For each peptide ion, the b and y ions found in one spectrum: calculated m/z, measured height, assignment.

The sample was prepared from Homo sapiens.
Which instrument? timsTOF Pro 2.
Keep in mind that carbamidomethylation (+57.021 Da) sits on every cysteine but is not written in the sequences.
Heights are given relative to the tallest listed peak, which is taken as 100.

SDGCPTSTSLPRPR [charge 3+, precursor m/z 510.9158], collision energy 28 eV
413.75 14 [y(7)^2]; 457.26 19 [y(8)^2]; 507.79 35 [y(9)^2];
525.33 28 [y(4)]; 556.31 100 [y(10)^2]; 636.33 40 [y(11)^2];
664.84 21 [y(12)^2]; 722.35 6 [y(13)^2]; 826.49 15 [y(7)];
913.52 24 [y(8)]; 1014.57 31 [y(9)]

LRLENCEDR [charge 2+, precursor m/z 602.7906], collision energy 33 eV
290.15 95 [y(2)]; 512.32 20 [b(4)]; 579.22 74 [y(4)];
626.36 90 [b(5)]; 786.39 100 [b(6)]; 822.30 92 [y(6)];
1030.46 39 [b(8)]

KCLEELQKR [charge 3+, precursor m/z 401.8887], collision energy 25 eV
289.13 69 [b(2)]; 431.27 73 [y(3)]; 451.23 30 [b(7)^2];
538.28 100 [y(8)^2]; 544.36 59 [y(4)]; 660.30 53 [b(5)];
673.40 51 [y(5)]; 773.39 14 [b(6)]; 802.44 79 [y(6)]

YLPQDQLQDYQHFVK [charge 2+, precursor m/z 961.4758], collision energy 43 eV
246.18 70 [y(2)]; 277.15 70 [b(2)]; 393.25 41 [y(3)];
530.31 38 [y(4)]; 658.37 68 [y(5)]; 745.35 50 [b(6)];
821.43 39 [y(6)]; 858.44 93 [b(7)]; 936.46 79 [y(7)];
1101.52 46 [b(9)]; 1420.69 100 [y(11)]; 1645.80 43 [y(13)]

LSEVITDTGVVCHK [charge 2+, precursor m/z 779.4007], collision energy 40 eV
284.17 62 [y(2)]; 330.17 71 [b(3)]; 429.23 100 [b(4)];
444.20 63 [y(3)]; 542.32 33 [b(5)]; 543.27 31 [y(4)];
642.34 39 [y(5)]; 643.37 20 [b(6)]; 699.36 37 [y(6)];
800.41 54 [y(7)]; 915.44 18 [y(8)]; 1016.48 69 [y(9)];
1129.57 38 [y(10)]; 1228.64 19 [y(11)]

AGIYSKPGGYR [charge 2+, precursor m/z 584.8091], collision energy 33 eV
242.15 8 [b(3)]; 395.20 7 [y(3)]; 452.23 3 [y(4)];
492.25 6 [b(5)]; 549.28 100 [y(5)]; 677.37 6 [y(6)];
764.40 25 [y(7)]; 927.47 17 [y(8)]; 1040.55 16 [y(9)];
1097.57 3 [y(10)]

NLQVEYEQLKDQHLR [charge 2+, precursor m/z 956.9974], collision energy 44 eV
288.20 32 [y(2)]; 356.19 57 [b(3)]; 455.26 74 [b(4)];
553.32 13 [y(4)]; 584.30 96 [b(5)]; 668.35 83 [y(5)];
796.44 33 [y(6)]; 909.53 26 [y(7)]; 1037.59 12 [y(8)];
1166.63 100 [y(9)]; 1329.69 51 [y(10)]; 1360.67 26 [b(11)];
1458.73 12 [y(11)]; 1557.80 12 [y(12)]

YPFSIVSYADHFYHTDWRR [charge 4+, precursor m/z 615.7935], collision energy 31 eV
517.30 67 [y(3)]; 659.32 16 [y(9)^2]; 877.40 30 [y(13)^2];
926.93 100 [y(14)^2]; 1317.62 16 [y(9)]

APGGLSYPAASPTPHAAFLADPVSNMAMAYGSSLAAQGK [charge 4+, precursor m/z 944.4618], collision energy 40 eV
403.23 45 [y(4)]; 474.27 20 [y(5)]; 818.44 75 [y(9)];
891.93 100 [y(18)^2]; 1183.58 47 [y(12)]